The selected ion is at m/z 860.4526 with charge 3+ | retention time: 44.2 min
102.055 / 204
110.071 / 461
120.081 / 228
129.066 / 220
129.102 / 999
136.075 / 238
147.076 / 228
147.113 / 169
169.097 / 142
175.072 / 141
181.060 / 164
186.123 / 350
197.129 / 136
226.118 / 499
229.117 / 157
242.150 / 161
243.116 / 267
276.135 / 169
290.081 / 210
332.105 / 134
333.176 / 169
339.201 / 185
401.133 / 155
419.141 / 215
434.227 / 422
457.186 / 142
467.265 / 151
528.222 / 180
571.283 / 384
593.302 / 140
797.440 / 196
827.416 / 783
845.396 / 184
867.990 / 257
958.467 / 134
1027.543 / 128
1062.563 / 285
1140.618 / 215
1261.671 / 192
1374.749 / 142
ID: EC[+57.0215]GKAFGLLTQLAQHQIIHTGEK
Probability: 90%
Formula: C113H183N33O34S; Precursor mass error: +1.3 ppm; Bonds covered: 9 of 22
What each peak is:
102.055: a1
110.071: Imm-H
120.081: Imm-F
129.102: y1-H2O
147.113: y1
276.135: internal-AFG
290.081: b2
333.176: y3
434.227: y4
457.186: b4-H2O
528.222: b5-H2O
571.283: y5
797.440: y7
845.396: b8-H2O
958.467: b9-H2O
1062.563: y9
1261.671: y11
1374.749: y12

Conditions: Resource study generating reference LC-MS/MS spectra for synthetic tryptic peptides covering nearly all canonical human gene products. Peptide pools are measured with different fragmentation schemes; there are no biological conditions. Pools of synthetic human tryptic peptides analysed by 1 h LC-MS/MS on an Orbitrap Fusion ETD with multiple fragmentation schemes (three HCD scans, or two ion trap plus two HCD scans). Fragmentation by HCD. Material: synthetic peptides.